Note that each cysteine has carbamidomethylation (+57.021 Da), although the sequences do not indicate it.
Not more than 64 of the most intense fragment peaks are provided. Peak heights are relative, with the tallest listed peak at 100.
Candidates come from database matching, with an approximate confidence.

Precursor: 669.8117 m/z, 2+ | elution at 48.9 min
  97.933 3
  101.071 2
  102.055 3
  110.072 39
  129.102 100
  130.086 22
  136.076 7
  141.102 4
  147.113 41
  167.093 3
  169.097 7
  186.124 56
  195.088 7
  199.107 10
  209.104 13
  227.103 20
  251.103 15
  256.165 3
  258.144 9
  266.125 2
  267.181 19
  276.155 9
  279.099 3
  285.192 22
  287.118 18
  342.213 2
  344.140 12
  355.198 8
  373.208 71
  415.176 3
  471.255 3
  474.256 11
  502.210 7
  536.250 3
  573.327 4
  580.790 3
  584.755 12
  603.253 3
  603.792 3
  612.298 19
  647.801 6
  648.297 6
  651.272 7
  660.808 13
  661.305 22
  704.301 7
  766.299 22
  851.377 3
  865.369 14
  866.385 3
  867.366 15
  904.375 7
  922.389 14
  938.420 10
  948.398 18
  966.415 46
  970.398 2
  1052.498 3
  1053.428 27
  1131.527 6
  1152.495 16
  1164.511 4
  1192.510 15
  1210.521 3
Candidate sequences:
1) DYTRDDVTPEK [0.99]
Modified residues: none; Precursor mass error: -0.8 ppm; Cleavages seen: 9 of 10; Neutral mass: 1337.609 Da; Residues the ladder does not order: T3-R4
Labelled peaks: immonium E = 102.06; y1-H2O = 129.10; y1-NH3 = 130.09; immonium Y = 136.08; y1 = 147.11; TP internal = 199.11; PE internal = 227.10; a2 = 251.10; y2-H2O = 258.14; y2 = 276.16; b2 = 279.10; y3-H2O = 355.20; y3 = 373.21; y4 = 474.26; b4 = 536.25; y5 = 573.33; y10++ = 612.30; b5 = 651.27; prec-H2O++ = 660.81; prec-NH3++ = 661.31; b6 = 766.30; b7 = 865.37; a8 = 938.42; b8-H2O = 948.40; b8 = 966.42; a10 = 1164.51; b10 = 1192.51

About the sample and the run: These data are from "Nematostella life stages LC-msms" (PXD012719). Sampled organism(s): Nematostella vectensis. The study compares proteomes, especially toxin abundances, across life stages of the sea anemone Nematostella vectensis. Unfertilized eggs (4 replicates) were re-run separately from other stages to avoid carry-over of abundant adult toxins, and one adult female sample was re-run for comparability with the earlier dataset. Digested with trypsin. The instrument was Q Exactive, and the fragmentation method was HCD.